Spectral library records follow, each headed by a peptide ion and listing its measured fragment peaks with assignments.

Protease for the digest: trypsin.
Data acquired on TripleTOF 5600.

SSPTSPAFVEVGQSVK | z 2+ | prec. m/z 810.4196
1160.635 , 100.0 [y11+]
268.128 , 30.5
746.402 , 30.4 [y7+]
518.295 , 29.0 [y5+]
992.550 , 27.7 [y9+]
1247.663 , 23.7 [y12+]
316.169 , 23.1 [internal PAF]
617.357 , 22.3 [y6+]
845.472 , 19.6 [y8+]
1063.589 , 18.2 [y10+]
442.198 , 15.6 [b5-H2O+]
415.230 , 14.9
1348.724 , 14.8 [y13+]
502.246 , 14.7
544.274 , 14.7
723.394 , 14.2 [y14++]
424.191 , 14.1
286.148 , 12.7
250.121 , 12.3
728.380 , 11.6 [y7-H2O+]
171.112 , 11.5
333.205 , 10.3
1358.685 , 9.9
169.100 , 9.6
897.458 , 9.5
925.514 , 9.4
315.157 , 8.8
471.238 , 8.1
199.104 , 8.1
643.344 , 8.0 [internal PAFVEV]
996.505 , 7.8
468.233 , 7.8
580.822 , 7.4 [y11++]
730.378 , 7.3
254.127 , 7.3
427.209 , 7.3
358.167 , 6.8
240.142 , 6.8
256.106 , 6.8
387.236 , 6.7
1445.767 , 6.7 [y14+]
181.093 , 6.6
355.151 , 6.6
717.384 , 6.3
414.195 , 6.2
828.443 , 6.2 [y8-NH3+]
1118.554 , 6.1
406.174 , 6.0
1318.668 , 6.0
792.392 , 5.7
514.275 , 5.7
337.135 , 5.5
601.313 , 5.5
129.098 , 5.4
399.200 , 5.4
457.246 , 5.4
342.160 , 5.3
682.355 , 5.3
498.258 , 5.3
255.127 , 4.8
822.414 , 4.7
698.323 , 4.7
1157.558 , 4.2
672.385 , 4.2
Match probability: 0.99